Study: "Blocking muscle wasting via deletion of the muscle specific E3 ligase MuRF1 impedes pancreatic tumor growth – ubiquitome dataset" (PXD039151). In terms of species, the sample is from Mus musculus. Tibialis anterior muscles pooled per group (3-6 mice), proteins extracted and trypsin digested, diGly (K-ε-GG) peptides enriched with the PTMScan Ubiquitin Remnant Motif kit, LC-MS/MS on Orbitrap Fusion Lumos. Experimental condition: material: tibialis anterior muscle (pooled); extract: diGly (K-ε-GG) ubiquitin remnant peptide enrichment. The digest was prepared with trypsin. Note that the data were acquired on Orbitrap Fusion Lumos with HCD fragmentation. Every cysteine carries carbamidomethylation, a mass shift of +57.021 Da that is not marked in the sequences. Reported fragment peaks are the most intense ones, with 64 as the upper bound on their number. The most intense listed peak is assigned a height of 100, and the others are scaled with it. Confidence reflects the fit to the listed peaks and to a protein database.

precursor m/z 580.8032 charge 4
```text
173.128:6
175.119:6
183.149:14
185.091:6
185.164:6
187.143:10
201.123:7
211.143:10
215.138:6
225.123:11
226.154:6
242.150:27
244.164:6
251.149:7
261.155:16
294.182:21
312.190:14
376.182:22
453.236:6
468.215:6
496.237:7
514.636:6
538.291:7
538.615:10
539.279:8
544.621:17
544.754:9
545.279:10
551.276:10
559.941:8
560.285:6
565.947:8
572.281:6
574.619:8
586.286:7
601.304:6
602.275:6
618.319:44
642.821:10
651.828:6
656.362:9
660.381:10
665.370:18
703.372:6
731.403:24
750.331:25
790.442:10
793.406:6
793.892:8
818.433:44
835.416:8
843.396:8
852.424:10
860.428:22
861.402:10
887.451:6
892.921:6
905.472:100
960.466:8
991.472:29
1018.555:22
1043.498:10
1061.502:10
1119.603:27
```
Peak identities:
- 173.128: internal IS-CO
- 183.149: internal PL-CO
- 187.143: internal LT-CO
- 201.123: internal IS
- 211.143: internal PL
- 215.138: internal LT
- 225.123: b2-NH3
- 242.150: b2
- 261.155: y3
- 294.182: internal PLT-H2O
- 312.190: internal PLT
- 376.182: y4
- 453.236: y8^2
- 496.237: b9^2
- 544.754: b10^2
- 601.304: b11^2
- 618.319: y5
- 642.821: b12-H2O^2
- 651.828: b12^2
- 656.362: y12-H2O^2
- 665.370: y12^2
- 731.403: y6
- 818.433: y7
- 843.396: b8-NH3
- 860.428: b8
- 887.451: y8-H2O
- 905.472: y8
- 991.472: b9
- 1018.555: y9
- 1119.603: y10
ID: LQGGKDFNMPLTISSLK[+114.0429]DGGK (0.99)
PTMs: a diglycine remnant of ubiquitin on K17 | Calculated monoisotopic mass: 2319.1893 Da | Precursor mass error: -2.4 ppm | Matched intensity: 66% | Bond coverage: 12 of 20 | From protein: PDZ and LIM domain protein 5 (Pdlim5, Q8CI51) | Organism: Mus musculus